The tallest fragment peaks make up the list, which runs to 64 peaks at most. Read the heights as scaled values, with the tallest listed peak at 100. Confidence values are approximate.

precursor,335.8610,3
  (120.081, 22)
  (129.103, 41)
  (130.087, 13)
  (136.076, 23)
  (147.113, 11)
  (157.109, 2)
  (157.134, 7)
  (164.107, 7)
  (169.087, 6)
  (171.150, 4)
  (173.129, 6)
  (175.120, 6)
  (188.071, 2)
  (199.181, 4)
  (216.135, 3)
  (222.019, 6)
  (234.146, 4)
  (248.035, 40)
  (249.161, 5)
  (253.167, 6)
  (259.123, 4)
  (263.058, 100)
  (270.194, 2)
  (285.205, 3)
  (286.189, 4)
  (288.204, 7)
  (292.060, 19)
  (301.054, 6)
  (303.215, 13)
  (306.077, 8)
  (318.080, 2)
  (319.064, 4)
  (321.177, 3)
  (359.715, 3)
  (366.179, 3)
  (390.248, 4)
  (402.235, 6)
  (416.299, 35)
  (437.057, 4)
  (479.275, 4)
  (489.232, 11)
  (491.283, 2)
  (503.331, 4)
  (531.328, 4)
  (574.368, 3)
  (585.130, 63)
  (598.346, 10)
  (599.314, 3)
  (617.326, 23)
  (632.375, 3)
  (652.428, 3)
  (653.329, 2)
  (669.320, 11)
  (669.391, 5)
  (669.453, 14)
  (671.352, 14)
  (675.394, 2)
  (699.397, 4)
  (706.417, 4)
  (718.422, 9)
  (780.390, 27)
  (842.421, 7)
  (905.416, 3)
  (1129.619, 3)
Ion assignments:
ion	m/z
y1 +K	147.113
y2 +R	303.215
y3 +S	390.248
y4 +I	503.331
y5 +A	574.368
y7 +GS	718.422
y7^2	359.715
y1-H2O	129.103
y1-NH3	130.087
y2-H2O	285.205
y2-NH3	286.189
Ranked matches:
  STVGSAISRK, probable, 90%
Elemental formula: C41H76N14O15 | Protein match: Tumor protein D54 (TPD52L2, O43399)

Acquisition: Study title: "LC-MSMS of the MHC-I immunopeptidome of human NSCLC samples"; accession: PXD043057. Sample source (organism): Homo sapiens. The sample: material: lung tumor tissue; clinical group: non-small cell lung carcinoma; extract: MHC class I immunoprecipitation (W6/32), eluted peptides. There was no protease digestion in this experiment. Measurements were performed with orbitrap as the instrument.